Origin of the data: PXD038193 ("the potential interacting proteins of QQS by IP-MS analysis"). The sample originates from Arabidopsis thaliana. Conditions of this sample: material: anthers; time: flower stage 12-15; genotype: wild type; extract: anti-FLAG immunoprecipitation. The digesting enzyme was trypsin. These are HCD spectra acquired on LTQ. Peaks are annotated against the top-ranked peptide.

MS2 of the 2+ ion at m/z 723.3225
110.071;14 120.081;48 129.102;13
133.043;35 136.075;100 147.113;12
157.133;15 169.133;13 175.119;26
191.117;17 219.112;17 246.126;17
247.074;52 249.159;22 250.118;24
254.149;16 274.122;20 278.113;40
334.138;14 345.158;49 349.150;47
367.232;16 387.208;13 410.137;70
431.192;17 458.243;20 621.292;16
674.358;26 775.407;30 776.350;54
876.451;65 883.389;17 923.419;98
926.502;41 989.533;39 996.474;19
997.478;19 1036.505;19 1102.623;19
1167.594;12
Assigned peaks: 175.119 -> y1 +R | 776.350 -> y7 | 923.419 -> y8 +F | 1036.505 -> y9 +I | 247.074 -> b2 +MD | 410.137 -> b3 +Y | 120.081 -> imm(F) | 136.075 -> imm(Y)
Suggested sequence: MDYIFGNETEAR (very likely)
Formula: C62H92N16O22S
Theoretical neutral mass: 1444.6293 Da
Mass error: +0.8 ppm
Intensity explained: 38%
Bond coverage: 5 of 11
Observed mass: 1444.630 Da
Cleavage: one end was not made by the enzyme